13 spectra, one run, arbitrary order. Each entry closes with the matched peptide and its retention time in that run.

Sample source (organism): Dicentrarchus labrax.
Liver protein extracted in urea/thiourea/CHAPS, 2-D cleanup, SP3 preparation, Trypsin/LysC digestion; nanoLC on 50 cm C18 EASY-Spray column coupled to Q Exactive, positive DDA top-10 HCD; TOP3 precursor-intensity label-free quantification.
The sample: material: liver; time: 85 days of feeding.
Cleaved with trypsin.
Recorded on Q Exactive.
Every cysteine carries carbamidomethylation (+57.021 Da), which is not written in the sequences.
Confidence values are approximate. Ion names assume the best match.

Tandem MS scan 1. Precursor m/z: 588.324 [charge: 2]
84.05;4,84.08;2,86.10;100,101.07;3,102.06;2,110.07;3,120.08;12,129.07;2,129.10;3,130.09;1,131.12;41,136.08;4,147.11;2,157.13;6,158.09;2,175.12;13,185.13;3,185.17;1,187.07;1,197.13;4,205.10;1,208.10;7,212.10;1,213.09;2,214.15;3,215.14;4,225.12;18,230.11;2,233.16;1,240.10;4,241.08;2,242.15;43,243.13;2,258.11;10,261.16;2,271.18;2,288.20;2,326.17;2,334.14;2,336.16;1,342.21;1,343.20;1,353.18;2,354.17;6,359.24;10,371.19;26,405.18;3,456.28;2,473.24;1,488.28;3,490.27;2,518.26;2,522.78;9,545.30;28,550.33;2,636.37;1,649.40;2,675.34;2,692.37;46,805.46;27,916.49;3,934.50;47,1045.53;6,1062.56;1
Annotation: 175.12 y1; 288.20 y2; 359.24 y3; 488.28 y4; 545.30 y5; 692.37 y6; 805.46 y7; 934.50 y8; 1062.56 y9; 242.15 b2; 371.19 b3; 158.09 y1-NH3; 271.18 y2-NH3; 342.21 y3-NH3; 675.34 y6-NH3; 916.49 y8-H2O; 1045.53 y9-NH3; 522.78 y9-H2O++; 225.12 b2-NH3; 353.18 b3-H2O; 354.17 b3-NH3; 214.15 a2; 343.20 a3; 157.13 int. AI-CO; 185.13 int. AI; 187.07 int. GE; 205.10 int. FG; 215.14 int. EI-CO; 230.11 int. QE-CO; 233.16 int. IF-CO; 240.10 int. QE-H2O; 243.13 int. EI; 258.11 int. QE; 261.16 int. IF; 334.14 int. FGE; 405.18 int. FGEA; 518.26 int. QEIF; 84.05 immonium E-H2O; 86.10 immonium L/I; 101.07 immonium Q; 102.06 immonium E; 120.08 immonium F
Best candidate: LQEIFGEAIR [very high, 99%]
RT: 84.2 min

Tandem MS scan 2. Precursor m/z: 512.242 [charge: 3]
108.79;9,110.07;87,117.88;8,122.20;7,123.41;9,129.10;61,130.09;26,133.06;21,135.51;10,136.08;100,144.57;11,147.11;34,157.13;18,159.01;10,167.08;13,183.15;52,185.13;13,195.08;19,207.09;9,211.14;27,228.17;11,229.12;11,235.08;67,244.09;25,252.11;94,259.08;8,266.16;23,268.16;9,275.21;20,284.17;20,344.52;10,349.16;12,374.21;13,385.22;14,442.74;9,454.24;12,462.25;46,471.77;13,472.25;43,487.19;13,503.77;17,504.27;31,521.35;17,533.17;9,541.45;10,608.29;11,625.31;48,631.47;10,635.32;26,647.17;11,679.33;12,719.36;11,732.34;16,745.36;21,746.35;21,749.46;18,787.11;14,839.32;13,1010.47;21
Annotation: 147.11 y1; 284.17 y2; 385.22 y3; 472.25 y4; 635.32 y5; 252.11 b2; 349.16 b3; 462.25 b4; 625.31 b5; 129.10 y1-H2O; 130.09 y1-NH3; 266.16 y2-H2O; 454.24 y4-H2O; 745.36 y6-H2O; 746.35 y6-NH3; 235.08 b2-NH3; 608.29 b5-NH3; 183.15 int. PI-CO; 211.14 int. PI; 374.21 int. PIY; 110.07 immonium H; 136.08 immonium Y
Best candidate: NHPIYM(ox)QYSTHK [very high, 99%]
RT: 21.5 min

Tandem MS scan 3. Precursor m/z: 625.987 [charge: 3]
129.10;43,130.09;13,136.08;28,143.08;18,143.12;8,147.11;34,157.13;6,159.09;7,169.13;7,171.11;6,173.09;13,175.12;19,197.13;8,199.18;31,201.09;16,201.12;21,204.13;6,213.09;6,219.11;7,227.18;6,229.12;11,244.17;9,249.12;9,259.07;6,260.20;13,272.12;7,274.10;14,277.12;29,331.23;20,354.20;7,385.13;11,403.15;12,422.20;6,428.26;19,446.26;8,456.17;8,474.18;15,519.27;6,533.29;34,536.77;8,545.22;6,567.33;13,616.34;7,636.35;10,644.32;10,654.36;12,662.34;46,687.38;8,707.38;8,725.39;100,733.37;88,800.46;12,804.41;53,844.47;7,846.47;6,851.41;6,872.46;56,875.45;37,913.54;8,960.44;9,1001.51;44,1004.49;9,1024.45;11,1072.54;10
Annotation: 147.11 y1; 260.20 y2; 331.23 y3; 446.26 y4; 533.29 y5; 662.34 y6; 733.37 y7; 804.41 y8; 875.45 y9; 1004.49 y10; 567.33 b6; 654.36 b7; 725.39 b8; 872.46 b9; 1001.51 b10; 1072.54 b11; 536.77 b11++; 129.10 y1-H2O; 130.09 y1-NH3; 644.32 y6-H2O; 219.11 b5-NH3++; 636.35 b7-H2O; 707.38 b8-H2O; 354.20 b8-H2O++; 844.47 a9; 143.08 int. AA; 143.12 int. GI-CO; 171.11 int. GI; 173.09 int. EA-CO; 201.09 int. EA; 201.12 int. IS; 249.12 int. FE-CO; 272.12 int. EAA; 274.10 int. SDA; 277.12 int. FE; 403.15 int. AESD
Best candidate: KGPNGISAFEAAAESDAIK [very high, 99%]
RT: 81.1 min

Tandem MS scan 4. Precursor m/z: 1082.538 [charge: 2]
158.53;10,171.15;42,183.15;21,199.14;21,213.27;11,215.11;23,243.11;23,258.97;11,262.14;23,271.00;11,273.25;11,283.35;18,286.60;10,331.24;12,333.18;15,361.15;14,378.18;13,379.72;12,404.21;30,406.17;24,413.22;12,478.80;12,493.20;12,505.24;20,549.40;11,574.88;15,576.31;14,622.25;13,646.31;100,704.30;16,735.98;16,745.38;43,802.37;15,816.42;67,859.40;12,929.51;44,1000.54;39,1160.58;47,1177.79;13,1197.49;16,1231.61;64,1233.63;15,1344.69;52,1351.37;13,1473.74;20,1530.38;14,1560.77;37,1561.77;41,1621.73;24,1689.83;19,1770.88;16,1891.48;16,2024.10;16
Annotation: 262.14 y2; 333.18 y3; 404.21 y4; 646.31 y6; 745.38 y7; 816.42 y8; 929.51 y9; 1000.54 y10; 1160.58 y11; 1231.61 y12; 1344.69 y13; 1473.74 y14; 1560.77 y15; 199.14 b2; 802.37 b9-H2O; 171.15 a2; 215.11 int. NQ-CO; 243.11 int. NQ; 413.22 int. AVNQ; 1561.77 y15 isotope
Best candidate: VVYGGGASEIACALAVNQAADK [very high, 99%]
RT: 102.0 min

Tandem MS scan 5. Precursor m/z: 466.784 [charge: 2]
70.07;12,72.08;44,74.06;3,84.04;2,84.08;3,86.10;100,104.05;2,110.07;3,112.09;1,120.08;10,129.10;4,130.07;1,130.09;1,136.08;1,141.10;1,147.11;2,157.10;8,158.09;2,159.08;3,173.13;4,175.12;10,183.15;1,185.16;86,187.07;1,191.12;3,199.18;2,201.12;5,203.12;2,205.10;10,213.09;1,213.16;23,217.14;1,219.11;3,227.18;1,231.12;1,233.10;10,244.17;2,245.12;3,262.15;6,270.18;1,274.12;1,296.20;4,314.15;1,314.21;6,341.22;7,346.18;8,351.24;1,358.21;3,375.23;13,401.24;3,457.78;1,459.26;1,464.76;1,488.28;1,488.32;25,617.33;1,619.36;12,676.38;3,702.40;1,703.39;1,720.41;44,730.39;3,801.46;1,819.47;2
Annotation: 175.12 y1; 262.15 y2; 375.23 y3; 488.32 y4; 619.36 y5; 720.41 y6; 819.47 y7; 213.16 b2; 314.21 b3; 158.09 y1-NH3; 245.12 y2-NH3; 358.21 y3-NH3; 702.40 y6-H2O; 801.46 y7-H2O; 401.24 y7-H2O++; 296.20 b3-H2O; 185.16 a2; 457.78 p-H2O++; 173.13 int. VT-CO; 199.18 int. LI-CO; 201.12 int. VT; 205.10 int. TM-CO; 227.18 int. LI; 233.10 int. TM; 346.18 int. TML; 459.26 int. TMLI; 72.08 immonium V; 74.06 immonium T; 86.10 immonium L/I; 104.05 immonium M; 112.09 immonium R-NH3
Best candidate: LVTMLISR [very high, 99%]
RT: 70.8 min

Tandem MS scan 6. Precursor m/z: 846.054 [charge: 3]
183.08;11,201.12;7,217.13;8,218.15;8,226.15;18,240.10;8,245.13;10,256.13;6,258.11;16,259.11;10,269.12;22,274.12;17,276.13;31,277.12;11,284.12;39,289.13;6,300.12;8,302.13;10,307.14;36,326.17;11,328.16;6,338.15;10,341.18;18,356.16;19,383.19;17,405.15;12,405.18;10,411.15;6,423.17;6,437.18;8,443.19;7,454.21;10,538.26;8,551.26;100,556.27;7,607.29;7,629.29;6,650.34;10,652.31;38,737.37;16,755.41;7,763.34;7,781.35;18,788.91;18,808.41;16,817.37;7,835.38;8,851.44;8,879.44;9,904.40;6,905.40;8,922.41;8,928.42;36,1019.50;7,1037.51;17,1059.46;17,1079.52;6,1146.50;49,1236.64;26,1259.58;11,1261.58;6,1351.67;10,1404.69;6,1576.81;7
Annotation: 307.14 y2; 454.21 y3; 551.26 y4; 652.31 y5; 781.35 y6; 928.42 y7; 1059.46 y8; 1146.50 y9; 1259.58 y10; 276.13 b2; 405.18 b3; 835.38 b7; 922.41 b8; 289.13 y2-H2O; 437.18 y3-NH3; 763.34 y6-H2O; 259.11 b2-NH3; 817.37 b7-H2O; 904.40 b8-H2O; 201.12 int. LS; 217.13 int. PF-CO; 240.10 int. QE-H2O; 245.13 int. PF; 258.11 int. QE; 269.12 int. PGN; 277.12 int. FE; 356.16 int. SPGN; 556.27 int. PGNSLS
Best candidate: FQESETLSPGNSLSMFETPFCK [very high, 99%]
RT: 133.8 min

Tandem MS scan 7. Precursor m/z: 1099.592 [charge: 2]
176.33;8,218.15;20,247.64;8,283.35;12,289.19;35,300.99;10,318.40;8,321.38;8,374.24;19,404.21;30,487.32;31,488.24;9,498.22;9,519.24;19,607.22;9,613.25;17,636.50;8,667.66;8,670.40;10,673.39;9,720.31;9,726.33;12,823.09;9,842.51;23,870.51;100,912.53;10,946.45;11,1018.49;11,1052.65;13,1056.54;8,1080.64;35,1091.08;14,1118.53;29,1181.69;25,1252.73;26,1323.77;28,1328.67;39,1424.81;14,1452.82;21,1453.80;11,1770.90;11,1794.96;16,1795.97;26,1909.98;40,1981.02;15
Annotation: 218.15 y2; 289.19 y3; 404.21 y4; 519.24 y5; 946.45 y9; 1118.53 y11; 1328.67 y13; 870.51 b8; 1080.64 b10; 1181.69 b11; 1252.73 b12; 1323.77 b13; 1452.82 b14; 1794.96 b17; 1909.98 b18; 1981.02 b19; 842.51 a8; 1052.65 a10; 1424.81 a14; 1091.08 p-NH3++; 1795.97 b17 isotope
Best candidate: RILTESGLPITAAENLDDAAK [very high, 99%]
RT: 90.7 min

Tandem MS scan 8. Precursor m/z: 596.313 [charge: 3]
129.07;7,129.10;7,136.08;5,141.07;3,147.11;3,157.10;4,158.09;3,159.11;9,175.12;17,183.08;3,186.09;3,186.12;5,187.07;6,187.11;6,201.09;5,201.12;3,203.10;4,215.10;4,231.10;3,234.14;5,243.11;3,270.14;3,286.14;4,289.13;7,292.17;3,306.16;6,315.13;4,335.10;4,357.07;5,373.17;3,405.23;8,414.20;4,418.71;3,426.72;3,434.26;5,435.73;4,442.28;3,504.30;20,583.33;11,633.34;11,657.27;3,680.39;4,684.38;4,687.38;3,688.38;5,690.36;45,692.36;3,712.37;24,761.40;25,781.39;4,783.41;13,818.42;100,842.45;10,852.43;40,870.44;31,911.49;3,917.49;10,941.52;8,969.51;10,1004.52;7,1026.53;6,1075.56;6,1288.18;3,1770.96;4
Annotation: 175.12 y1; 306.16 y2; 405.23 y3; 504.30 y4; 633.34 y5; 690.36 y6; 761.40 y7; 818.42 y8; 917.49 y9; 1004.52 y10; 1075.56 y11; 583.33 b5; 292.17 b5++; 712.37 b6; 783.41 b7; 870.44 b8; 435.73 b8++; 969.51 b9; 1026.53 b10; 158.09 y1-NH3; 289.13 y2-NH3; 852.43 b8-H2O; 426.72 b8-H2O++; 684.38 a6; 842.45 a8; 941.52 a9; 129.07 int. GA; 129.10 int. VG-CO; 157.10 int. VG; 159.11 int. SV-CO; 183.08 int. AE-H2O; 186.09 int. GAG; 187.07 int. GE; 187.11 int. SV; 201.09 int. AE; 243.11 int. NQ; 286.14 int. GEV; 315.13 int. GAGE
Best candidate: IRNQAEASVGAGEVVMR [very high, 99%]
RT: 41.1 min

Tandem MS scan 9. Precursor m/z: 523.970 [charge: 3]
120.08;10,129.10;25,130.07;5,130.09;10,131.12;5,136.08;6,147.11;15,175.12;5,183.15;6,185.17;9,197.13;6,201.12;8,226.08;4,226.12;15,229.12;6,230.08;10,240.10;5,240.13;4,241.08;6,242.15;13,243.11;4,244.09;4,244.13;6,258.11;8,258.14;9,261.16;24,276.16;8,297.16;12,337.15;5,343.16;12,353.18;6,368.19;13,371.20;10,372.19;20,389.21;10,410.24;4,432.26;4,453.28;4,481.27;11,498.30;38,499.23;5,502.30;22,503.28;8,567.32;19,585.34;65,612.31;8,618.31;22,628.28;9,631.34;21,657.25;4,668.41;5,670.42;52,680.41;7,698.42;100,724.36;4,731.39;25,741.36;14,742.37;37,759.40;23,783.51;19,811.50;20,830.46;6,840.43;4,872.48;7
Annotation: 147.11 y1; 261.16 y2; 389.21 y3; 502.30 y4; 631.34 y5; 759.40 y6; 872.48 y7; 498.30 b4; 585.34 b5; 698.42 b6; 811.50 b7; 129.10 y1-H2O; 130.09 y1-NH3; 244.13 y2-NH3; 372.19 y3-NH3; 742.37 y6-NH3; 371.20 y6-H2O++; 481.27 b4-NH3; 567.32 b5-H2O; 680.41 b6-H2O; 670.42 a6; 783.51 a7; 201.12 int. SL; 229.12 int. LD; 240.10 int. QE-H2O; 242.15 int. IQ; 243.11 int. QN; 258.11 int. QE
Best candidate: RLLDSLIQELQNK [very high, 99%]
RT: 117.1 min

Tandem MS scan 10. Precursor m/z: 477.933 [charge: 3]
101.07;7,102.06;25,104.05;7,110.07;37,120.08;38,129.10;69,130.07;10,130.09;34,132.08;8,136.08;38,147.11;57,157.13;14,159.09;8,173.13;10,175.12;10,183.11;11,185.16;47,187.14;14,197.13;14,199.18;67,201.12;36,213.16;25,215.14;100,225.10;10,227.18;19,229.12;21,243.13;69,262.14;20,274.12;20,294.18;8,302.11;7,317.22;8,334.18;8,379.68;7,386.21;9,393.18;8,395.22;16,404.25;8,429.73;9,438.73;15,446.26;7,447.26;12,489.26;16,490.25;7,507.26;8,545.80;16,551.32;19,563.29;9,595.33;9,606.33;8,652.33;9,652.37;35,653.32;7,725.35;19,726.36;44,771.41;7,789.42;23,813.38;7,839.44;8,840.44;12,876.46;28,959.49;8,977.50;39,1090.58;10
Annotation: 147.11 y1; 317.22 y3; 404.25 y4; 551.32 y5; 652.37 y6; 789.42 y7; 395.22 y7++; 876.46 y8; 438.73 y8++; 977.50 y9; 489.26 y9++; 1090.58 y10; 545.80 y10++; 595.33 y11++; 243.13 b2; 129.10 y1-H2O; 130.09 y1-NH3; 771.41 y7-H2O; 386.21 y7-H2O++; 429.73 y8-H2O++; 959.49 y9-H2O; 215.14 a2; 185.16 int. VL-CO; 201.12 int. EV-CO; 213.16 int. VL; 225.10 int. SH; 229.12 int. EV; 102.06 immonium E; 110.07 immonium H; 120.08 immonium F
Best candidate: LEVLTSHTFSGLK [very high, 99%]
RT: 69.9 min

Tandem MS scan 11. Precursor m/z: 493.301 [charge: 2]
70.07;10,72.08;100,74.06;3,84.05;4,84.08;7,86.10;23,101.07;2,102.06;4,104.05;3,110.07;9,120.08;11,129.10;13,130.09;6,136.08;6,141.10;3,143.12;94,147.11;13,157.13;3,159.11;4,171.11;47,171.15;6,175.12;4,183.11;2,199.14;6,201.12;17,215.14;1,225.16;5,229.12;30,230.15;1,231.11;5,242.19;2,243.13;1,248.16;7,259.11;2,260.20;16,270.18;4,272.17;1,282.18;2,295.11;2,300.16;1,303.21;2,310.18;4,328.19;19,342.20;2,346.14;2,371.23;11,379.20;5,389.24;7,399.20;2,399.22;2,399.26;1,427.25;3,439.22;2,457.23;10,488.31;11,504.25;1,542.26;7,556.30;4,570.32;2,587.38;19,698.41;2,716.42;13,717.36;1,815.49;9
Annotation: 147.11 y1; 260.20 y2; 389.24 y3; 488.31 y4; 587.38 y5; 716.42 y6; 815.49 y7; 171.11 b2; 270.18 b3; 399.22 b4; 129.10 y1-H2O; 130.09 y1-NH3; 371.23 y3-H2O; 698.41 y6-H2O; 143.12 a2; 242.19 a3; 171.15 int. VV-CO; 199.14 int. VV; 201.12 int. VE-CO; 215.14 int. EI-CO; 229.12 int. VE; 243.13 int. EI; 310.18 int. VVE-H2O; 328.19 int. VVE; 342.20 int. VEI; 427.25 int. VVEV; 457.23 int. EVVE; 72.08 immonium V; 84.05 immonium E-H2O; 84.08 immonium K-NH3; 86.10 immonium L/I; 102.06 immonium E
Best candidate: AVVEVVEIK [very high, 99%]
RT: 61.3 min

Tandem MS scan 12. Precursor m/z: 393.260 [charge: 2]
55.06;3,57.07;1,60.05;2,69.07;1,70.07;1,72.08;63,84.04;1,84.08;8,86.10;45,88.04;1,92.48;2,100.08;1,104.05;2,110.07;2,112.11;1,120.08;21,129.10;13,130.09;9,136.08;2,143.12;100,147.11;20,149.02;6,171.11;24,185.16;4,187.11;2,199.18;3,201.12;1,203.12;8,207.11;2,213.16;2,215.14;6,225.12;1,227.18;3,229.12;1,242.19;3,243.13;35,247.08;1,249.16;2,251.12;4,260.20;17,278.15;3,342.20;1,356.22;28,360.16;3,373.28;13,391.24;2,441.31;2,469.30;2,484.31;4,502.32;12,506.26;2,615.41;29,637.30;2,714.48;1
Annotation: 147.11 y1; 260.20 y2; 373.28 y3; 502.32 y4; 615.41 y5; 714.48 y6; 171.11 b2; 129.10 y1-H2O; 130.09 y1-NH3; 242.19 y2-H2O; 484.31 y4-H2O; 143.12 a2; 185.16 int. VI-CO; 199.18 int. LL-CO; 213.16 int. VI; 215.14 int. IE-CO; 225.12 int. IE-H2O; 227.18 int. LL; 243.13 int. IE; 342.20 int. VIE; 356.22 int. IEL; 469.30 int. IELL; 72.08 immonium V; 84.04 immonium E-H2O; 84.08 immonium K-NH3; 86.10 immonium L/I
Best candidate: AVIELLK [very high, 98%]
RT: 70.4 min

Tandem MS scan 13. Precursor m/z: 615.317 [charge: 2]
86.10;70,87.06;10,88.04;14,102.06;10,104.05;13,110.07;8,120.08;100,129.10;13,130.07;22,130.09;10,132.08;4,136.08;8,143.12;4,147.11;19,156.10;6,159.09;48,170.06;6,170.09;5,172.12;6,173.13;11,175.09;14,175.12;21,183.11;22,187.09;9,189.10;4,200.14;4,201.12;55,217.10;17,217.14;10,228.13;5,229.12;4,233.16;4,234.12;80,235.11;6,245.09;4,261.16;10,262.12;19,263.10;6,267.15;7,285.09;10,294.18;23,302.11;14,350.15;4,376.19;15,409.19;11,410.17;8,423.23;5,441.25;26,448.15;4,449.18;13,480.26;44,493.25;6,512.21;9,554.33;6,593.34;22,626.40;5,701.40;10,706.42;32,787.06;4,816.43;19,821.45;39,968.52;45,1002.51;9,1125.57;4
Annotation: 175.12 y1; 423.23 y3; 480.26 y4; 593.34 y5; 706.42 y6; 821.45 y7; 968.52 y8; 262.12 b2; 409.19 b3; 245.09 b2-NH3; 87.06 a1; 234.12 a2; 201.12 int. DL-CO; 229.12 int. DL; 235.11 int. FD-CO; 263.10 int. FD; 376.19 int. FDL; 410.17 int. FFD; 86.10 immonium L/I; 88.04 immonium D; 120.08 immonium F
Best candidate: NFFDLLGTFR [very high, 99%]
RT: 146.5 min